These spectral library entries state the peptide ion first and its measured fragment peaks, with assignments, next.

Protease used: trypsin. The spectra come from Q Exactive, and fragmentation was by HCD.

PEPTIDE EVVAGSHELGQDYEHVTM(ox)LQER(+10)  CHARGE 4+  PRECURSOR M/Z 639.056
101.071 19 imm. Q
102.055 16 a1
110.072 92 imm. H
120.081 32
129.066 6
129.102 29
130.087 6
136.076 54 imm. Y
137.117 20
143.081 5
143.118 26
147.113 7
156.103 6
157.134 7
171.113 15
173.092 5
173.129 25
175.119 14
183.113 63
185.128 32 y1
187.072 4
187.144 7
197.130 6
199.181 42
201.124 100 a2
211.107 9 b2-H2O
215.139 7
225.097 5
226.118 4
227.176 7
229.119 24 b2
242.150 5
243.134 6
258.024 8
261.158 6
267.109 6
282.183 13
295.947 4
297.964 6
310.176 34 b3-H2O
325.162 4
335.146 5
353.154 6 internal-AGSH
411.163 8 internal-GSHE
425.018 15
427.018 8
430.170 5 internal-YEH
431.738 6
442.234 6 y3
460.248 17
481.778 5
482.198 14
488.269 5 y8-CH4SO++
498.727 8
510.288 18
520.267 18 y8++
555.316 14 y4
581.272 6
598.845 5
606.460 5
630.279 6
630.813 5
662.319 5 b7-H2O
666.321 5 y10++
671.308 5
698.317 6
712.312 6
712.813 13
713.321 15
718.993 15 y18+++
719.328 22 y18+++ 13C
721.341 22
736.656 6
737.004 6
737.673 5
739.402 32 y6-CH4SO
742.673 29 y19+++
752.375 7
754.696 6
775.694 15 y20+++
784.368 6 y13-CH4SO++
803.396 37 y6
816.371 7 y13++
838.463 24 y7-CH4SO
845.411 18
846.402 7
872.901 6 y14++
873.424 6
905.928 6
937.433 6 y15++
1187.466 6
Estimated confidence: 0.99